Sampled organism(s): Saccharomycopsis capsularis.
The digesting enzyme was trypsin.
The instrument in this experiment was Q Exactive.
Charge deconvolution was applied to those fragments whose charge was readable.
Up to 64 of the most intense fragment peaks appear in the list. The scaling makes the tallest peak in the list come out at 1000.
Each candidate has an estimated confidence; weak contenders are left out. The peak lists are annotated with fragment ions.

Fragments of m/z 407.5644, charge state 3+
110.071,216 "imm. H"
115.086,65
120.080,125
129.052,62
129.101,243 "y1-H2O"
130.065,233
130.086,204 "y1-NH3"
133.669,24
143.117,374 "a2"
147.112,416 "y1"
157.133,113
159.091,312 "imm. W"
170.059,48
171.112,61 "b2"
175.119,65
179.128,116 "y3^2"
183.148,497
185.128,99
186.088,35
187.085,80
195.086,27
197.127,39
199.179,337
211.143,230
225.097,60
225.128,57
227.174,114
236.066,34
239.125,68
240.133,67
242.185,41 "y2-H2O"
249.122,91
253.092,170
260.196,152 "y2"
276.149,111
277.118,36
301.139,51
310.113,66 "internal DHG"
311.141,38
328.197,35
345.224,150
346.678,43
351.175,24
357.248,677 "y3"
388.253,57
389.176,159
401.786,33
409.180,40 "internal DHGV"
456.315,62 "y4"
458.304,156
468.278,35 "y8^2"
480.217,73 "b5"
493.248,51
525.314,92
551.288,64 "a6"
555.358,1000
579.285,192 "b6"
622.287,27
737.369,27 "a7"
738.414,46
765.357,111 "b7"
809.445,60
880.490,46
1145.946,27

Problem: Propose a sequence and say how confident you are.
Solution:
1. GIDHGVWVPLK (confidence 0.99)

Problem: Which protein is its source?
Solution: Extradiol ring-cleavage dioxygenase class III enzyme subunit B domain-containing protein (DASC09_011290, A0AAV5QGF0, Saccharomycopsis crataegensis), residues 212 to 222.